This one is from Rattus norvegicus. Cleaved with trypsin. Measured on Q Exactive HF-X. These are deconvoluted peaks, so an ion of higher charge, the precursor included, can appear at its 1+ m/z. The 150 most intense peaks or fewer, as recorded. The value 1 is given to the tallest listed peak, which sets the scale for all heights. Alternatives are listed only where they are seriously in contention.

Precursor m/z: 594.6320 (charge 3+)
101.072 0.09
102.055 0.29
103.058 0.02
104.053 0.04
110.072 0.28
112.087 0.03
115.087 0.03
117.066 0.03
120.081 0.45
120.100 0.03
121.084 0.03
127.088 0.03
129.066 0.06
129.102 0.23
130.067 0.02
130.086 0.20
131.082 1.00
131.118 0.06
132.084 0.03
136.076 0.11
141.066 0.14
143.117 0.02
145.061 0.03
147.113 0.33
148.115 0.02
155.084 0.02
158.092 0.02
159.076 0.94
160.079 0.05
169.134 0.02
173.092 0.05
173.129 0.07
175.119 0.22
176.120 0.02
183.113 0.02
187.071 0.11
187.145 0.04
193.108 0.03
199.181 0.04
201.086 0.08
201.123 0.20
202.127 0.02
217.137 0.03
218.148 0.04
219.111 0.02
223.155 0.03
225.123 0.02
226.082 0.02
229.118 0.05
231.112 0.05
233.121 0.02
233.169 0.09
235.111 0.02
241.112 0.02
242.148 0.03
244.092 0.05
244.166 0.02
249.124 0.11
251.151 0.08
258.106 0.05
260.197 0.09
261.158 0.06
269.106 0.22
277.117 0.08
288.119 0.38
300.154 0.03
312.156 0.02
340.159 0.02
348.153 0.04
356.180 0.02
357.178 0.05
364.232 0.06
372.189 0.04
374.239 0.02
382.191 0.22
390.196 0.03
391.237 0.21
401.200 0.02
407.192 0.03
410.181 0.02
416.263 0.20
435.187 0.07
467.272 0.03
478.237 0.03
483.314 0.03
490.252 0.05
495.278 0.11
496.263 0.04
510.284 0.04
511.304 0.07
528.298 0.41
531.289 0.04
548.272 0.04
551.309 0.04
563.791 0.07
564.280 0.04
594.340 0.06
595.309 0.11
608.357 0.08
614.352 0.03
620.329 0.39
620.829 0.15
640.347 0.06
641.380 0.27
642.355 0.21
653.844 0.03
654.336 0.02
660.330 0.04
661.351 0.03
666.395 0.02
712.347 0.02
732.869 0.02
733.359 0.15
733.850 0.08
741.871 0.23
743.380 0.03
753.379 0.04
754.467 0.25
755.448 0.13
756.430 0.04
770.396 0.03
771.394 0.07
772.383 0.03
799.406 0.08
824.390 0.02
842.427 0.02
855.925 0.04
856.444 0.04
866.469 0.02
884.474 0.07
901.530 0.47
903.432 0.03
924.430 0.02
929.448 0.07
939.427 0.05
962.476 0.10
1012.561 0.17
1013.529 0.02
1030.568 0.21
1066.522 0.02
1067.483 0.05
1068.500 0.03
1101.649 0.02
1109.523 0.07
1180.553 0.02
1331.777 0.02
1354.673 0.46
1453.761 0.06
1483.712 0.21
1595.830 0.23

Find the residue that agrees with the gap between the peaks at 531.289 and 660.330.
The interval measures 129.041 and matches glutamate (E), residue mass 129.043.

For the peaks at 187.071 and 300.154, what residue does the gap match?
They sit 113.083 apart, and that matches leucine or isoleucine (L/I) (residue mass 113.084).

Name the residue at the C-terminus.
Arginine, symbol R.

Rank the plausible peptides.
ADIQDIFYREDQIR - very high, 99%

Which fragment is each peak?
- imm(Q), 101.07
- imm(E), 102.06
- imm(E) M+1, 103.06
- imm(R-NH3), 112.09
- imm(F), 120.08
- imm(F) M+1, 121.08
- imm(Y), 136.08
- y1-NH3, 158.09
- a2, 159.08
- a2 M+1, 160.08
- y1, 175.12
- b2, 187.07
- b3, 300.15
- int DIQ, 357.18
- y3, 416.26
- y7²⁺, 490.25
- y4, 531.29
- y8²⁺, 563.79
- y9²⁺, 620.33
- y9²⁺ M+1, 620.83
- y5, 660.33
- y11-H2O²⁺, 732.87
- y11-NH3²⁺, 733.36
- y11²⁺, 741.87
- y6-NH3, 799.41
- y13²⁺, 855.93
- y7-NH3, 962.48
- y10, 1354.67
- y12, 1595.83

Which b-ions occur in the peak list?
b2 and b3.

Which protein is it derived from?
Small ribosomal subunit protein mS23 (Mrps23, D3ZIN7), residues 58 to 71.

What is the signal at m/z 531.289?
That peak, m/z 531.289, is y4: the last 4 residues (DQIR), charge 1+.

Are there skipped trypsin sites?
No cut occurred after R9, so the count is 1.